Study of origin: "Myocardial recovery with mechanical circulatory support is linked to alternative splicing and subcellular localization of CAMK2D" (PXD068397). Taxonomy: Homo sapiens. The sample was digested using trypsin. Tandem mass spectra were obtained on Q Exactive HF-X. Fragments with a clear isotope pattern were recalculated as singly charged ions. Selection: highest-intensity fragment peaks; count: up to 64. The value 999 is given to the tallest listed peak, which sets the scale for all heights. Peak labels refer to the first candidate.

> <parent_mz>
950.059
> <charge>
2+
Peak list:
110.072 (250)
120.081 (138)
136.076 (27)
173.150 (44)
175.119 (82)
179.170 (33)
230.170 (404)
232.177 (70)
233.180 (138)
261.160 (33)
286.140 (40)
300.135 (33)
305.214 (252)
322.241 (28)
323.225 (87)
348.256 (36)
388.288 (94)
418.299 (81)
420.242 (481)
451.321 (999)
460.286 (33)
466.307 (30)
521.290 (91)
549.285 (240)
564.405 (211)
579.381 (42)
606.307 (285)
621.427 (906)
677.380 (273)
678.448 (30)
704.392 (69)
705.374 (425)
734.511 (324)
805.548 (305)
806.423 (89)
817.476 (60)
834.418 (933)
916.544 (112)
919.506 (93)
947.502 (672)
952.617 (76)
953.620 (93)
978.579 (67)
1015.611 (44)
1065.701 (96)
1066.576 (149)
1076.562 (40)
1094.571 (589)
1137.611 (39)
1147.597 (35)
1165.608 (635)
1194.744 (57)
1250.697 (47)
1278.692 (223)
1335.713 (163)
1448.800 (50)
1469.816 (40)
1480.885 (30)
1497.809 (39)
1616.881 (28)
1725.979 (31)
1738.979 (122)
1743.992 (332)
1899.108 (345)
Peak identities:
y1 +K[TMTpro] 451.321
y2 +I 564.405
y3 +G 621.427
y4 +I 734.511
y5 +A 805.548
y6 +F 952.617
y7 +L 1065.701
y8 +E 1194.744
b1 +[TMTpro]-D 420.242
b2 +E 549.285
b3 +G 606.307
b4 +V 705.374
b5 +E 834.418
b6 +L 947.502
b7 +F 1094.571
b8 +A 1165.608
b9 +I 1278.692
b10 +G 1335.713
b11 +I 1448.800
b7-H2O 1076.562
b8-H2O 1147.597
a2 521.290
a4 677.380
a5 806.423
a6 919.506
a7 1066.576
a8 1137.611
a9 1250.697
p 1899.108
int LF 261.160
int EGV 286.140
F immonium 120.081
tag ion 305.214
Plausible peptides:
1. [TMTpro]-DEGVELFAIGIK[TMTpro]: almost certain, 99%
Molecular formula: C75[13C]14H145N15[15N]4O25 | Theoretical neutral mass: 1898.1010 Da | Share of listed intensity explained: 78% | Cleavages seen: 11 of 11 | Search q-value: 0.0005 | From protein: Collagen alpha-1(XII) chain (COL12A1, Q99715) | Location: 1325-1336 | Neutral mass: 1898.103 Da